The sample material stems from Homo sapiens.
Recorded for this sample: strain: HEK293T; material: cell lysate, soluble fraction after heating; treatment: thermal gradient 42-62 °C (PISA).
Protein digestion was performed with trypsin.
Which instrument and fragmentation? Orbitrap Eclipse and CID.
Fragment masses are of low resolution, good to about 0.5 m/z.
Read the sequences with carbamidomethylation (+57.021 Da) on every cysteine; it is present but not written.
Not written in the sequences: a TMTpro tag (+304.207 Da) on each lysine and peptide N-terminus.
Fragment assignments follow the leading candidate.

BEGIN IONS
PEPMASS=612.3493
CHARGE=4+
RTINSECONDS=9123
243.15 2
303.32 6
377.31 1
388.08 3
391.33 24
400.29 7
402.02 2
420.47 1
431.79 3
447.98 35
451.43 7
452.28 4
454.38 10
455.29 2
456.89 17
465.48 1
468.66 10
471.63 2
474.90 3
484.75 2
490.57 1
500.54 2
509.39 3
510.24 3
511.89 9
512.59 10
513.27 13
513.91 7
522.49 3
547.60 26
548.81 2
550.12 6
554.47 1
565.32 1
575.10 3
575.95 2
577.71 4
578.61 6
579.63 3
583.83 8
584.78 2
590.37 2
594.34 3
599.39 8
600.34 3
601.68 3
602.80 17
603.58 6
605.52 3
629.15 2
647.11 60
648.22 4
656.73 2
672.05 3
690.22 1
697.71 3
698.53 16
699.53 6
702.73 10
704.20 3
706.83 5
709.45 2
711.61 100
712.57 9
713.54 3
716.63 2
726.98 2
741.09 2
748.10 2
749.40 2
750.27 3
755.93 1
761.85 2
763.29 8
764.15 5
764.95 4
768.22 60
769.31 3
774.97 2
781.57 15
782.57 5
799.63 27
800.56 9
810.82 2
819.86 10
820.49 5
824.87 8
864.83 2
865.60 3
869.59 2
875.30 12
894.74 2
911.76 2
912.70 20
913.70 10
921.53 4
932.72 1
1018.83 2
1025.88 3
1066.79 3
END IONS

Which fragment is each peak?
y1+ (451.43), y4++ (454.38), y5++ (511.89), y6++ (547.60), y8++ (647.11), y9++ (711.61), y10++ (768.22), y12++ (875.30), b2+ (599.39), b3+ (698.53), b4+ (799.63), b5+ (912.70), b5++ (456.89), b6+ (1025.88), y9-H2O++ (702.73), b4-H2O+ (781.57), b2+ isotope (600.34), b3+ isotope (699.53), b4-H2O+ isotope (782.57), b4+ isotope (800.56), b5+ isotope (913.70)

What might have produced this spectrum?
  FFVTLLEAQADYHRK [0.99]

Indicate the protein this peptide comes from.
Rho GTPase-activating protein 17 (ARHGAP17, Q68EM7), residues 211 to 225.